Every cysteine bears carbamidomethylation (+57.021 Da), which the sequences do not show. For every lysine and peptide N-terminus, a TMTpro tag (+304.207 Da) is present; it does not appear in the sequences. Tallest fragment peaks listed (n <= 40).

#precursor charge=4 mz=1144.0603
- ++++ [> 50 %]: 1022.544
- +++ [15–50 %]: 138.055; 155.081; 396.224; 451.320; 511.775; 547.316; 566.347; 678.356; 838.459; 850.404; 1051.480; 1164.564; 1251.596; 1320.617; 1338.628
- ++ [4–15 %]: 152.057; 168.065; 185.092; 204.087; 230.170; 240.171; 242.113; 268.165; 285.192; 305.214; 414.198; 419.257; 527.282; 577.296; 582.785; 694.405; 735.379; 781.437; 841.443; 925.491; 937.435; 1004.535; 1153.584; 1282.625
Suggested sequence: NQMGDSNISSPGLQPSTQLSNLGSTETLEEMPSGSQDK, 99%
Modifications: only the fixed ones
Calculated monoisotopic mass: 4572.2093 Da
Precursor mass error: +0.6 ppm
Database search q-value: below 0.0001
Precursor neutral mass: 4572.212 Da
Order not shown by the fragments: P11-E29
Fragment ions:
451.320	y1
566.347	y2
694.405	y3
781.437	y4
838.459	y5
925.491	y6
1022.544	y7
511.775	y7 2+
1153.584	y8
577.296	y8 2+
1282.625	y9
419.257	b1
547.316	b2
678.356	b3
735.379	b4
850.404	b5
937.435	b6
1051.480	b7
1164.564	b8
1251.596	b9
1338.628	b10
1004.535	y7-H2O
1320.617	b10-H2O
155.081	PG internal
185.092	SP internal
242.113	SPG internal
268.165	PGL internal
396.224	PGLQ internal
414.198	QPST internal
527.282	PSTQL internal
305.214	cleaved tag

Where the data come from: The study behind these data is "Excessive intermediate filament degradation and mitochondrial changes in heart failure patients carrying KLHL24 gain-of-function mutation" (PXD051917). The biological material was derived from Homo sapiens. Proteins were proteolysed with trypsin. Which instrument and fragmentation? Orbitrap Exploris 480 and HCD.